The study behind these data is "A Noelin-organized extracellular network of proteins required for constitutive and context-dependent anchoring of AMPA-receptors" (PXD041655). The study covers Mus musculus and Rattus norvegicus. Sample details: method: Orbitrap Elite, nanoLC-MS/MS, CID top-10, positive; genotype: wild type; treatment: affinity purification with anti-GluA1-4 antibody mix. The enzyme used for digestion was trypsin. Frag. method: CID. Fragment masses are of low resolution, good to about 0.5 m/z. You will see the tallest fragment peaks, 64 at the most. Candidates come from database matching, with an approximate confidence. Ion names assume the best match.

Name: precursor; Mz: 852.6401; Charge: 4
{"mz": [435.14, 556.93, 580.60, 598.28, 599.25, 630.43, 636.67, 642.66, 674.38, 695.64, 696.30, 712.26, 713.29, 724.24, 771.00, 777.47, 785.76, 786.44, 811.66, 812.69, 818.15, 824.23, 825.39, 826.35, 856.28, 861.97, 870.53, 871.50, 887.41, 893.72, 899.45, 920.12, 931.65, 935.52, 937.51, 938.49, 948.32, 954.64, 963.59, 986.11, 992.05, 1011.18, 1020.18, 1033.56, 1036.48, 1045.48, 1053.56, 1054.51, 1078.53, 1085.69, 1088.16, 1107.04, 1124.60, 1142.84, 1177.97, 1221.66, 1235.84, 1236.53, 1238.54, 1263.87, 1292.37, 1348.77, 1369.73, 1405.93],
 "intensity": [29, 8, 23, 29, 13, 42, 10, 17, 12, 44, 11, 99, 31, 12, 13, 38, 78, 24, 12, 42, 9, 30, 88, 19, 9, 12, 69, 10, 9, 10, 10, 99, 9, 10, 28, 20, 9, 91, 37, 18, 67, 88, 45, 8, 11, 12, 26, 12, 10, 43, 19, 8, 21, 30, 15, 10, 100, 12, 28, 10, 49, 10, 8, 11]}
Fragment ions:
ion	m/z
y3	435.14
y4	598.28
y4 iso1	599.25
b11 2+	630.43
y5	712.26
y5 iso1	713.29
b19 3+	724.24
b13 2+	777.47
b21 3+ or y13 2+	785.76
y6	825.39
y6 iso1	826.35
y15 2+ or b15 2+	870.53
b7	887.41
b16 2+	920.12
y7	938.49
b17-H2O 2+	954.64
b17 2+	963.59
b26 3+	992.05
b18-H2O 2+	1011.18
b18 2+	1020.18
y8-NH3	1036.48
y8	1053.56
y8 iso1	1054.51
b19 2+	1085.69
y9 or y19 2+	1124.60
b20 2+	1142.84
b21 2+	1177.97
b22 2+	1235.84
y10	1238.54
b23 2+	1292.37
b24 2+	1348.77
y11	1369.73
b25 2+	1405.93
Shortlist:
#1 YFHRPADGSEVMYDAVSIMNADILNYC[+57.0215]QK	99%
Calculated mass: 3406.5421 Da
Bonds covered: 14 of 28
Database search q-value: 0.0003